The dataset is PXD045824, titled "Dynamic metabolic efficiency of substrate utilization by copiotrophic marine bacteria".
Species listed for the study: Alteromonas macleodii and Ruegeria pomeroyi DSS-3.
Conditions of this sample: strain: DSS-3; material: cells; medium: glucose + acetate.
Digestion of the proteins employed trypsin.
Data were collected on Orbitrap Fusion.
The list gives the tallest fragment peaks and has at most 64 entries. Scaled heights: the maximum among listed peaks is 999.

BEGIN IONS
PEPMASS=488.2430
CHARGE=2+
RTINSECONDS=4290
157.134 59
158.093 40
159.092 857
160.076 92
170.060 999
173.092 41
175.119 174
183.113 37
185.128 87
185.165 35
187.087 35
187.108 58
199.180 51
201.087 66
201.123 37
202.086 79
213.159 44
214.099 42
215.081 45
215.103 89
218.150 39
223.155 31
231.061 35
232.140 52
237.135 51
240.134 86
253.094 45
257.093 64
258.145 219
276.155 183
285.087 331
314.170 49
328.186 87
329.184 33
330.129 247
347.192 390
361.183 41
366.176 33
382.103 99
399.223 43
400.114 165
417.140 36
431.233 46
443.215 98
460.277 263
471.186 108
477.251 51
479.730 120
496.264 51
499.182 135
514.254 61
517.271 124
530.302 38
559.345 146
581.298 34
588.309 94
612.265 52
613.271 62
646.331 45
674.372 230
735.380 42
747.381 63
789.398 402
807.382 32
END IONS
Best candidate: WDDVLAEK
Reliability: almost certain, 99%
Modified residues: none
Intensity explained: 45%
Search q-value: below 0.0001
Precursor neutral mass: 974.471 Da
Fragment matches: 159.092 immonium W; 258.145 y2-H2O; 276.155 y2; 314.170 int(LAE); 328.186 int(DVL); 329.184 y3-H2O; 330.129 int(DDV); 347.192 y3; 399.223 int(DVLA); 417.140 b3; 443.215 int(DDVL); 460.277 y4; 479.730 precursor-NH3++; 559.345 y5; 674.372 y6; 789.398 y7